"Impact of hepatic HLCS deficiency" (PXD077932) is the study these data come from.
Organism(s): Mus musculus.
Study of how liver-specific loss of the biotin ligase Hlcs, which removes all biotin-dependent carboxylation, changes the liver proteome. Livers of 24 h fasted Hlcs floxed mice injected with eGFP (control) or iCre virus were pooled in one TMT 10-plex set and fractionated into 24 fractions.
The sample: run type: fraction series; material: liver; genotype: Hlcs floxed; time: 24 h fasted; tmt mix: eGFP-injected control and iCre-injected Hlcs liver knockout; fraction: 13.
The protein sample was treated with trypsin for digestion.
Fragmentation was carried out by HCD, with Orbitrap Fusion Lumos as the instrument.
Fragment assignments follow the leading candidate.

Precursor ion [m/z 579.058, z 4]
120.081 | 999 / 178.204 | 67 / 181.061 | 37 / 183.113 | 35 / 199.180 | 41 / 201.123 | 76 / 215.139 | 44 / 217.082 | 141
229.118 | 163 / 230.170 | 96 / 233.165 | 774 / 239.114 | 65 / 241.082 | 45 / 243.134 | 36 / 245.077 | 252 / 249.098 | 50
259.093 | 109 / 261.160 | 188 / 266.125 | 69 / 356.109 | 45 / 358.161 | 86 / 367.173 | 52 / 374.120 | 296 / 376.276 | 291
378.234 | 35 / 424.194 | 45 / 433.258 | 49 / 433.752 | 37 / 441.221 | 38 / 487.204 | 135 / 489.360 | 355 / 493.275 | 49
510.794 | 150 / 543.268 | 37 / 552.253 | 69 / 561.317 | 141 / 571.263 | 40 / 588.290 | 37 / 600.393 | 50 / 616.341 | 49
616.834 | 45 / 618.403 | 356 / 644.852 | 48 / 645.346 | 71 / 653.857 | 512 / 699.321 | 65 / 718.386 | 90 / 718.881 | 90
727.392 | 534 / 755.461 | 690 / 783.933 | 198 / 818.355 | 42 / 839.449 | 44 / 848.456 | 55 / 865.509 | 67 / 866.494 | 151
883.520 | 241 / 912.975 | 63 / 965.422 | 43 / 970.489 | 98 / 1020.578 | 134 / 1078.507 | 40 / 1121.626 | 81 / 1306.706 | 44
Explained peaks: y1 +K(tmt) at 376.276, y2 +L at 489.360, y3 +E at 618.403, y4 +H at 755.461, y4++ at 378.234, y5 +Q at 883.520, y6 +H at 1020.578, y6++ at 510.794, y7 +T at 1121.626, y7++ at 561.317, y9 +GQ at 1306.706, y9++ at 653.857, y10++ +F at 727.392, y11++ +L at 783.933, y12++ +E at 848.456, y13++ +E at 912.975, y14++ +D at 970.489, b2 +FI at 261.160, y3-H2O at 600.393, y5-H2O at 865.509, y5-NH3 at 866.494, y5-H2O++ at 433.258, y5-NH3++ at 433.752, y8-H2O++ at 616.341, y8-NH3++ at 616.834, y9-H2O++ at 644.852, y9-NH3++ at 645.346, y10-H2O++ at 718.386, y10-NH3++ at 718.881, y12-H2O++ at 839.449, a2 at 233.165, int ID-CO at 201.123, int EL-CO at 215.139, int DE-CO at 217.082, int ID at 229.118, int TH at 239.114, int EE-H2O at 241.082, int EL at 243.134, int DE at 245.077, int EE at 259.093, int HQ at 266.125, int DEE-H2O at 356.109, int IDE at 358.161, int QTH at 367.173, int DEE at 374.120, int GQTH at 424.194, int IDEE at 487.204, F immonium at 120.081, tag ion at 230.170
Interpretation: FIIDEELFGQTHQHELK(tmt) - high
Mods: a TMT 6/10/11-plex tag on K17 | Calculated monoisotopic mass: 2312.2004 Da | Explained intensity: 92% | From protein: E3 ubiquitin-protein ligase NEDD4 (Nedd4, P46935) | Species: Mus musculus | Measured neutral mass: 2312.203 Da